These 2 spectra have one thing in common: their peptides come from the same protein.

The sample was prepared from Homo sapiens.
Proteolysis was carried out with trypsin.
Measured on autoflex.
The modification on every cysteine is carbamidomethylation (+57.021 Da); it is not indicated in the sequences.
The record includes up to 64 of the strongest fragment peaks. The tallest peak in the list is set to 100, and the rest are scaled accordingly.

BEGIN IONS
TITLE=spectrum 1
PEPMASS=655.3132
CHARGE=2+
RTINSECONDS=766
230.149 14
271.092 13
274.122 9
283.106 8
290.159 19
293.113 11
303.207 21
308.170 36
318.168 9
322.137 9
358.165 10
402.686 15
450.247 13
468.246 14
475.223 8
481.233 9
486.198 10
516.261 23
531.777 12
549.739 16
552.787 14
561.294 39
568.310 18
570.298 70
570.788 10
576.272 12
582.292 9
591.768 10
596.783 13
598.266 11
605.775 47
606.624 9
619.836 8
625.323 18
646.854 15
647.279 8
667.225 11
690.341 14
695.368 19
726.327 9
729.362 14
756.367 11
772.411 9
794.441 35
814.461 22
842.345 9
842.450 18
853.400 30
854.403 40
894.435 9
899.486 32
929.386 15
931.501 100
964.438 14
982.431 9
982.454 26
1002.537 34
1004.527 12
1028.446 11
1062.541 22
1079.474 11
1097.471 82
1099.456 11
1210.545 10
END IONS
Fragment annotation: 303.207 y2; 561.294 y4; 596.783 y9-18^2; 605.775 y9^2; 690.341 y5; 853.400 y6; 964.438 y7-18; 982.454 y7; 1079.474 y8-18; 1097.471 y8; 1210.545 y9
Best match: VLDEYEEEKR
Est. probability: 99%
Probable second peptide in the scan: AVHAHVNLGYTK/2 at m/z 655.35, with 308.170 b3; 468.246 y4; 516.261 b5; 695.368 y6; 794.441 y7; 899.486 b9; 931.501 y8; 1002.537 y9; 1062.541 b10

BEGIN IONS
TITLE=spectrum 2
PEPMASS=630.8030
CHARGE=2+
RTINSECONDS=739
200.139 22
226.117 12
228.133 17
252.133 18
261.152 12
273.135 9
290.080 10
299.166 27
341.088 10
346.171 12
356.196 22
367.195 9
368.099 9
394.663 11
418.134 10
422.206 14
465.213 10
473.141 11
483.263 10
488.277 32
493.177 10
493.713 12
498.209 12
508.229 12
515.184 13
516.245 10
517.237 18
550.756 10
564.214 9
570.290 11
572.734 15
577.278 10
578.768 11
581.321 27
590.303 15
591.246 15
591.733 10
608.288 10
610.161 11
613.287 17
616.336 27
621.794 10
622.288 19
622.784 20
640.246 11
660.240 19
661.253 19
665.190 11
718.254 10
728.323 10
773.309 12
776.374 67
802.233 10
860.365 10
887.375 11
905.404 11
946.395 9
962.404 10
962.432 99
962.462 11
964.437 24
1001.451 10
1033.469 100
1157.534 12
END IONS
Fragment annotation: 200.139 a2; 228.133 b2; 261.152 y2; 290.080 EC internal; 299.166 b3; 356.196 b4; 418.134 ECQ internal; 488.277 y4; 508.229 y9-18^2; 517.237 y9^2; 616.336 y5; 621.794 p-18^2; 622.288 p-17^2; 622.784 p-17^2+i; 773.309 b7; 776.374 y6; 887.375 b8; 905.404 y7; 962.432 y8; 1033.469 y9
Best match: NLAGECQNINK
Est. probability: 99%

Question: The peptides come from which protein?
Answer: Nesprin-2 (SYNE2, Q8WXH0).